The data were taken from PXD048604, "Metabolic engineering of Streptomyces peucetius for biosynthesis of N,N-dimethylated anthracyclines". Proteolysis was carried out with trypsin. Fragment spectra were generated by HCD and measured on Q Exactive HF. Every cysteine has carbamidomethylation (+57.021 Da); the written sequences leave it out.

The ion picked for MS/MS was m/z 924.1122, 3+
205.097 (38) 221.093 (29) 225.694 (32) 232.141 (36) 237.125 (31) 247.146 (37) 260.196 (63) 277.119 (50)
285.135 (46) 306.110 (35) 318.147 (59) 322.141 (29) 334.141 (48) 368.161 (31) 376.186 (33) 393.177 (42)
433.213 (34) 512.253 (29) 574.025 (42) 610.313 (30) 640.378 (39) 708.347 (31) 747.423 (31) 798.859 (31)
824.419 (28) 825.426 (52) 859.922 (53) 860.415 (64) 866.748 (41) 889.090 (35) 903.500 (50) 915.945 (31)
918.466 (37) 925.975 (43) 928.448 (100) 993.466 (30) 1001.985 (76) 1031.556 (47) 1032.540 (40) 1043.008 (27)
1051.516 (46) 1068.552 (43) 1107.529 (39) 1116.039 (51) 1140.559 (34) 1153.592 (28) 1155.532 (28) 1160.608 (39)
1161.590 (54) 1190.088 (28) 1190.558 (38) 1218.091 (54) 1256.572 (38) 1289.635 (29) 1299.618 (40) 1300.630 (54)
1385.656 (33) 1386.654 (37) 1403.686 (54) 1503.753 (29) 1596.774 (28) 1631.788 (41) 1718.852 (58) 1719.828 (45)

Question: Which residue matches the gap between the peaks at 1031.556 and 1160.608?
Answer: Taking the difference yields 129.052, in agreement with glutamate (E), residue mass 129.043.

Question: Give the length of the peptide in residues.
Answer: The peptide has 24 residues.

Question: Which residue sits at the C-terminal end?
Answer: K (lysine).

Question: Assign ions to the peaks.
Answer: 260.196 y2, 747.423 y6, 903.500 y8, 1031.556 y9, 1160.608 y10, 1289.635 y11, 1403.686 y12, 1631.788 y14, 1718.852 y15, 859.922 y15²⁺, 928.448 y16²⁺, 1001.985 y17²⁺, 1051.516 y18²⁺, 1116.039 y19²⁺, 1218.091 y21²⁺, 1299.618 y22²⁺, 866.748 y22³⁺, 393.177 b4, 1190.558 b21²⁺, 1386.654 y12-NH3, 993.466 y17-NH3²⁺, 1043.008 y18-NH3²⁺, 1107.529 y19-NH3²⁺, 318.147 b3-H2O, 1385.656 parent²⁺, 205.097 int. GF, 221.093 int. YG, 247.146 int. VF, 277.119 int. FE, 285.135 int. FH, 322.141 int. TYG, 334.141 int. GFE, 368.161 int. YGF, 376.186 int. FEV

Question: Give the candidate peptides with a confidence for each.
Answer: ATYGFEVFHSEVNEEQGVREAMLK
Estimated probability: 99%
Lower-ranked matches: nothing close